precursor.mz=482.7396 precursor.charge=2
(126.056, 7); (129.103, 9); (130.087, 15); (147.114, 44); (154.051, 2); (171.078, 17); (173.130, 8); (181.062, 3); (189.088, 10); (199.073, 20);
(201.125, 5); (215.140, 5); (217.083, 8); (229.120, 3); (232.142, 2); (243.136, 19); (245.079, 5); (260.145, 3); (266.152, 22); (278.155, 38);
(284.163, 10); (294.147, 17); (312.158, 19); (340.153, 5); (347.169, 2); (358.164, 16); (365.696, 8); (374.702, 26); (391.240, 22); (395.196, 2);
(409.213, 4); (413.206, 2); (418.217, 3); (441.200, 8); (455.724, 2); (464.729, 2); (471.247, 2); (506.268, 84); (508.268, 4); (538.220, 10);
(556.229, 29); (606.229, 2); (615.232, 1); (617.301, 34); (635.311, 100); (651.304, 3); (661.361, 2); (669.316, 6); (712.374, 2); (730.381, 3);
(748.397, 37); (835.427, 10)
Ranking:
  ESLEDLMK (very high)
PTMs: none
Molecular formula: C40H69N9O16S
Precursor error: +6.6 ppm
Explained intensity: 84%
Protein's organism: Homo sapiens
Measured neutral mass: 963.465 Da
Residues the ladder does not order: none
Interpreted peaks: 129.103 [y1-H2O]; 130.087 [y1-NH3]; 147.114 [y1]; 173.130 [int(SL-CO)]; 189.088 [a2]; 199.073 [b2-H2O]; 201.125 [int(SL)]; 215.140 [int(LE-CO)]; 217.083 [b2]; 229.120 [int(DL)]; 243.136 [int(LE)]; 245.079 [int(ED)]; 260.145 [y2-H2O]; 278.155 [y2]; 312.158 [b3-H2O]; 340.153 [int(LED-H2O)]; 358.164 [int(LED)]; 365.696 [y6-H2O 2+]; 374.702 [y6 2+]; 391.240 [y3]; 409.213 [y7-H2O 2+]; 418.217 [y7 2+]; 441.200 [b4-H2O]; 471.247 [int(LEDL)]; 506.268 [y4]; 556.229 [b5-H2O]; 617.301 [y5-H2O]; 635.311 [y5]; 669.316 [b6-H2O]; 730.381 [y6-H2O]; 748.397 [y6]; 835.427 [y7]

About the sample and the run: The sample is from Homo sapiens. Fragmentation technique: HCD.